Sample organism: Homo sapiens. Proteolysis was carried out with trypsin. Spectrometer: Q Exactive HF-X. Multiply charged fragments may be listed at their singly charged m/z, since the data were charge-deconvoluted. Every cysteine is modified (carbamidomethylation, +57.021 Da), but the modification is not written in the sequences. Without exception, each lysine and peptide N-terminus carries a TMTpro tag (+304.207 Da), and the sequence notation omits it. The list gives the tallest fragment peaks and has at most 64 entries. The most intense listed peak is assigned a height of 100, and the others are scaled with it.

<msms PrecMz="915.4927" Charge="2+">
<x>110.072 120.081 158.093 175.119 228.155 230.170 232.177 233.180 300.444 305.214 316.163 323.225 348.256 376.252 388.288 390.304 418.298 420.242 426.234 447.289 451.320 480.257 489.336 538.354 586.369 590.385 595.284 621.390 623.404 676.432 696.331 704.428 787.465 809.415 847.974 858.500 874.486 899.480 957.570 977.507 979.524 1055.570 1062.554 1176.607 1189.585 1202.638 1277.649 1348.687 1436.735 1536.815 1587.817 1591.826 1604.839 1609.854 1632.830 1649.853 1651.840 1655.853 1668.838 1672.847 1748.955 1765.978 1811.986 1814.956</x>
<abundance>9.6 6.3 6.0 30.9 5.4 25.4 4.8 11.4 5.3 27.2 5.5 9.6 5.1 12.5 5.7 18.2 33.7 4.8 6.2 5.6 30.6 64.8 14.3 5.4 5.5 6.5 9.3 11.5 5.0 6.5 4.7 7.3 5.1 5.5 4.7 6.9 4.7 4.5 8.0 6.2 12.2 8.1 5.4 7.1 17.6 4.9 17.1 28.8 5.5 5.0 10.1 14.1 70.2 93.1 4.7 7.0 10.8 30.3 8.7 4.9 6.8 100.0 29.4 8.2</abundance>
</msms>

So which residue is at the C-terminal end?
Arginine, R.

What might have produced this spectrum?
LATNM[Oxidation]AVITDFSAR
Confidence: almost certain

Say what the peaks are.
480.257,y(4)
418.298,b(1)
175.119,y(1)
1655.853,b(13)
1348.687,y(13)-CH4SO
305.214,tag ion
390.304,a(1)
1277.649,y(12)-CH4SO
489.336,b(2)
979.524,y(9)
595.284,y(5)
957.570,b(7)-CH4SO
704.428,b(4)
1176.607,y(11)-CH4SO
858.500,b(6)-CH4SO
676.432,a(4)
590.385,b(3)
120.081,imm(F)
158.093,y(1)-NH3
316.163,y(3)-NH3
809.415,y(7)
1062.554,y(10)-CH4SO
787.465,b(5)-CH4SO
696.331,y(6)

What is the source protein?
Vacuolar protein sorting-associated protein 51 homolog (VPS51, Q9UID3), residues 139 to 152.

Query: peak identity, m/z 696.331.
At m/z 696.331 the ion is y(6), which denotes the last 6 residues (TDFSAR), charge 1+.